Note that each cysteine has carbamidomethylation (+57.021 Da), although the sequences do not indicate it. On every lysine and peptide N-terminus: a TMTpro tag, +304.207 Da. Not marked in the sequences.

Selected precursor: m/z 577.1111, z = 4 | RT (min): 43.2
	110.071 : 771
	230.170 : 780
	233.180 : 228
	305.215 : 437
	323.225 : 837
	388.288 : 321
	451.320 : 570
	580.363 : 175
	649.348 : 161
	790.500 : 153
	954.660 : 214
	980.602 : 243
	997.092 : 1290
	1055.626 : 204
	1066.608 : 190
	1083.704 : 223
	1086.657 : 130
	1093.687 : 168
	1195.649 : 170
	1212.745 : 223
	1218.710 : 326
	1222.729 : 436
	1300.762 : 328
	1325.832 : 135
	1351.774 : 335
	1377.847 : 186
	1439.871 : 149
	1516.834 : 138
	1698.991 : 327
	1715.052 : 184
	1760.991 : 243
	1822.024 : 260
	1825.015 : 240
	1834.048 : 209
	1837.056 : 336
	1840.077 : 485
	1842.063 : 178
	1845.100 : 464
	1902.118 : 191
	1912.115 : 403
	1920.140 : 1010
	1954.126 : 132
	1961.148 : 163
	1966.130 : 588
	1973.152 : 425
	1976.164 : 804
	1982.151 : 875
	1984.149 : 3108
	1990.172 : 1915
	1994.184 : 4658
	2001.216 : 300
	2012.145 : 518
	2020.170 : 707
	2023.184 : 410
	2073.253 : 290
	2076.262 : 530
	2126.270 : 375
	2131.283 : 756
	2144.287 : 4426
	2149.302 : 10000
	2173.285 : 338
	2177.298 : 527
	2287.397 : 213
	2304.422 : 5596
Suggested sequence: EKNLEEAKK (high, 90%)
Chemical formula: C78[13C]28H181N17[15N]8O29
Theoretical neutral mass: 2304.4159 Da
Precursor mass error: -0.3 ppm
Share of listed intensity explained: 6%
Order taken from the database: E1-K2, A7-K8
Annotation:
	110.071 : 771 ?
	230.170 : 780 ?
	233.180 : 228 ?
	305.215 : 437 intact tag
	323.225 : 837 ?
	388.288 : 321 ?
	451.320 : 570 y1+
	580.363 : 175 ?
	649.348 : 161 ?
	790.500 : 153 ?
	954.660 : 214 y3+
	980.602 : 243 b3+
	997.092 : 1290 ?
	1055.626 : 204 ?
	1066.608 : 190 ?
	1083.704 : 223 y4+
	1086.657 : 130 ?
	1093.687 : 168 b4+
	1195.649 : 170 ?
	1212.745 : 223 y5+
	1218.710 : 326 ?
	1222.729 : 436 b5+
	1300.762 : 328 ?
	1325.832 : 135 y6+
	1351.774 : 335 b6+
	1377.847 : 186 ?
	1439.871 : 149 y7+
	1516.834 : 138 ?
	1698.991 : 327 ?
	1715.052 : 184 ?
	1760.991 : 243 ?
	1822.024 : 260 ?
	1825.015 : 240 ?
	1834.048 : 209 ?
	1837.056 : 336 ?
	1840.077 : 485 ?
	1842.063 : 178 ?
	1845.100 : 464 ?
	1902.118 : 191 ?
	1912.115 : 403 ?
	1920.140 : 1010 ?
	1954.126 : 132 ?
	1961.148 : 163 ?
	1966.130 : 588 ?
	1973.152 : 425 ?
	1976.164 : 804 ?
	1982.151 : 875 ?
	1984.149 : 3108 ?
	1990.172 : 1915 ?
	1994.184 : 4658 ?
	2001.216 : 300 ?
	2012.145 : 518 ?
	2020.170 : 707 ?
	2023.184 : 410 ?
	2073.253 : 290 ?
	2076.262 : 530 ?
	2126.270 : 375 ?
	2131.283 : 756 ?
	2144.287 : 4426 ?
	2149.302 : 10000 ?
	2173.285 : 338 ?
	2177.298 : 527 ?
	2287.397 : 213 ?
	2304.422 : 5596 ?

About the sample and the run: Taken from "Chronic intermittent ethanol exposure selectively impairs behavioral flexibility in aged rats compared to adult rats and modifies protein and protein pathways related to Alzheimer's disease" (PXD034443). The sample is from Rattus norvegicus. Recorded for this sample: material: hippocampus; time: young adult (8 weeks old at start); tmt mix: ethanol gavage and water gavage rats; fraction: 6. Digestion was done with trypsin. The instrument in this experiment was Q Exactive HF.